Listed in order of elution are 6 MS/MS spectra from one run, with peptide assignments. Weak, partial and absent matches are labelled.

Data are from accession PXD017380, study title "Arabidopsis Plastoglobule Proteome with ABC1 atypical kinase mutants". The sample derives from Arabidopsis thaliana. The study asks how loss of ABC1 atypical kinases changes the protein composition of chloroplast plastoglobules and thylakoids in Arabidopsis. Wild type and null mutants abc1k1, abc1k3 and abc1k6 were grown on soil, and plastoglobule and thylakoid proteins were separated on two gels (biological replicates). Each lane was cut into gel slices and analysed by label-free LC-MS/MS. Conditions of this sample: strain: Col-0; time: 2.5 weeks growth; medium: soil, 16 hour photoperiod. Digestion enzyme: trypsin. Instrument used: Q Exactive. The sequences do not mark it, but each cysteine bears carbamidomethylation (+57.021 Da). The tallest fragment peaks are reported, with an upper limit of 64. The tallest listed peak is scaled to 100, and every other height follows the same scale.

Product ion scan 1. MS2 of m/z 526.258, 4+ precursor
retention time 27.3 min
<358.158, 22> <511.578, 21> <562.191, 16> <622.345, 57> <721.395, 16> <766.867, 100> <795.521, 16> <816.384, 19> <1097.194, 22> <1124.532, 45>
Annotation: none
Suggested sequence: no peptide assigned

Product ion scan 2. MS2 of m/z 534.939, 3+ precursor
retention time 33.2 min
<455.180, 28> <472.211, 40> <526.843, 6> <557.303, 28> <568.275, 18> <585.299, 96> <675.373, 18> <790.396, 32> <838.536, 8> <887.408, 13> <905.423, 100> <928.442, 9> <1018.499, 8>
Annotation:
ion	m/z
y6+	675.373
y7+	790.396
y8+	905.423
y9+	1018.499
b5+	472.211
b6+	585.299
b9+	928.442
y8-H2O+	887.408
y10-H2O++	557.303
b5-NH3+	455.180
b6-NH3+	568.275
Suggested sequence: KGDGNILDDLNEATK (prob. 90%)
Modifications: none
Chemical formula: C66H111N19O27

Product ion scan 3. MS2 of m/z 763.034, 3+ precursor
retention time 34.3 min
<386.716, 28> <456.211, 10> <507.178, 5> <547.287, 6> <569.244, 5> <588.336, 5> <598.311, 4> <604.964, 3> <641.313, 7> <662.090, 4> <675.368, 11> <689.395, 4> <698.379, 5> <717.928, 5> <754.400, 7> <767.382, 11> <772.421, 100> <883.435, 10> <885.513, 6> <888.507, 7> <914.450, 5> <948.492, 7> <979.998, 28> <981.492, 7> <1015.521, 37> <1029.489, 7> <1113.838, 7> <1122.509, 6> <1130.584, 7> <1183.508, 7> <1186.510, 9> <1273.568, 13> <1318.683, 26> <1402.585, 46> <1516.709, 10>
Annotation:
ion	m/z
y6+	588.336
y7+	675.368
y8+	772.421
y8++	386.716
y9+	885.513
b5+	569.244
b7+	767.382
b8+	914.450
b9+	1029.489
b11+	1273.568
b12+	1402.585
y8-H2O+	754.400
PSGVD internal	456.211
Suggested sequence: GYPHNVVFDEDEIPSGVDVAK (prob. 90%)
Modifications: none
Chemical formula: C102H151N25O35
Protein: Plastocyanin major isoform, chloroplastic (DRT112, P42699)

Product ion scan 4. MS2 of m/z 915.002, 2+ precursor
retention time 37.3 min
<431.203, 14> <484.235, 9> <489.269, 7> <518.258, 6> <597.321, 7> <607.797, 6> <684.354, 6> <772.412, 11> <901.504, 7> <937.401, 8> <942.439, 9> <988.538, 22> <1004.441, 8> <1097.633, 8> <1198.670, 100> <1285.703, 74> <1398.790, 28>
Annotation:
ion	m/z
y4+	489.269
y8+	901.504
y9+	988.538
y11+	1198.670
y12+	1285.703
y13+	1398.790
Suggested sequence: TSEILSPISGEIIEVNK (prob. 90%)
Modifications: none
Chemical formula: C80H137N19O29

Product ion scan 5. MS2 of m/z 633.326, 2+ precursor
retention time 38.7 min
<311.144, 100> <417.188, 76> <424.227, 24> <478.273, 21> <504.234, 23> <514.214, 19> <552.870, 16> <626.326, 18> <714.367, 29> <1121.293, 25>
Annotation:
ion	m/z
y5+	504.234
y7+	714.367
b2+	311.144
b3+	424.227
Suggested sequence: FYIQPLSPTEA (prob. 85%)
Modifications: none
Chemical formula: C60H88N12O18

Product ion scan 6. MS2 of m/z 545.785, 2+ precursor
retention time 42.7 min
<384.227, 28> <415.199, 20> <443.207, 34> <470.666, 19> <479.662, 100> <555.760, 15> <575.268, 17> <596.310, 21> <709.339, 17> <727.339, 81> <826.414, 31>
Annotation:
ion	m/z
b4+	384.227
b6+	596.310
b7+	727.339
b8+	826.414
b7-H2O+	709.339
Suggested sequence: QVGVPDMVVF (prob. 70%)